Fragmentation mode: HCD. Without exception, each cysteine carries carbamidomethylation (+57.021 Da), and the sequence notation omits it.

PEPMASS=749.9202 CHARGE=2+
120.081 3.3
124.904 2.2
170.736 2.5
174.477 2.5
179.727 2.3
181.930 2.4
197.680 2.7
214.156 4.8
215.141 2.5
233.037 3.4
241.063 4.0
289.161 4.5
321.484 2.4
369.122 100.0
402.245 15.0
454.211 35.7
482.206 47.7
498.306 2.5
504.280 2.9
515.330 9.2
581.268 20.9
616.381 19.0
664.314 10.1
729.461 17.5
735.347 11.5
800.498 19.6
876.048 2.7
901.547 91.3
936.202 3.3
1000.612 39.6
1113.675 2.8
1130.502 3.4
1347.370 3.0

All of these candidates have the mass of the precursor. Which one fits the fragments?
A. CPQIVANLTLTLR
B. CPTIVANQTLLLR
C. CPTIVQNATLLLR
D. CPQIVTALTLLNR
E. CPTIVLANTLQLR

CPQIVTALTLLNR, labeled D. Matched b and y ion counts: 2 for A, 0 for B, 1 for C, 8 for D and 0 for E.

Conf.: 0.90
Ions assigned:
| m/z | ion |
|---|---|
| 369.122 | b3-NH3 |
| 901.547 | y8 |
| 482.206 | b4-NH3 |
| 1000.612 | y9 |
| 581.268 | b5-NH3 |
| 800.498 | y7 |
| 616.381 | y5 |
| 729.461 | y6 |
| 402.245 | y3 |
| 515.330 | y4 |
| 289.161 | y2 |
| 215.141 | int LT |
| 498.306 | y4-NH3 |